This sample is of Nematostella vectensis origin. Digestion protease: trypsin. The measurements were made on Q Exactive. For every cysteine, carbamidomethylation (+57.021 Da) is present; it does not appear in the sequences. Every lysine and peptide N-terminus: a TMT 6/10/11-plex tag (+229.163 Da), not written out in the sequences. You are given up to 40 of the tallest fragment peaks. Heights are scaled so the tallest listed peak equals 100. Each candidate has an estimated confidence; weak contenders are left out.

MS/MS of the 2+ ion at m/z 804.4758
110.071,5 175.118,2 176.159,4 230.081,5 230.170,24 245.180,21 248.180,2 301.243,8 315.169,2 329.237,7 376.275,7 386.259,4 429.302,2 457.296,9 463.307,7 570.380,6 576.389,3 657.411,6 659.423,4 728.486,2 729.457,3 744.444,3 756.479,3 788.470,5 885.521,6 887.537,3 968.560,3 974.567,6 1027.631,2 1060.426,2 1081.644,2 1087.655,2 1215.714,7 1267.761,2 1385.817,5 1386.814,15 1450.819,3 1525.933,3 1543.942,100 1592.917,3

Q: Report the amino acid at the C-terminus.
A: Lysine (K)

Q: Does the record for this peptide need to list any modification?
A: Yes. On the peptide: oxidation on M8.

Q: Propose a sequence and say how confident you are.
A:
- VGALSVEM(+15.99)ISK (99%)

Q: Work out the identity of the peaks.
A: cleaved tag (230.170); b3 (457.296); a1 (301.243); y10-CH4SO (1215.714); y2 (463.307); y1 (376.275); b1 (329.237); b4 (570.380); b5 (657.411); b7 (885.521); y7-CH4SO (974.567); y5-CH4SO (788.470); y4-CH4SO (659.423); b2 (386.259); b6 (756.479); b8-CH4SO (968.560); y3 (576.389); y6-CH4SO (887.537); b9-CH4SO (1081.644); y8-CH4SO (1087.655); a6 (728.486); a3 (429.302)

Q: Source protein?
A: Tudor domain-containing protein (NEMVEDRAFT_v1g246510, A7SP53), residues 2775 to 2785 (not unique: other genes encoding it, 1).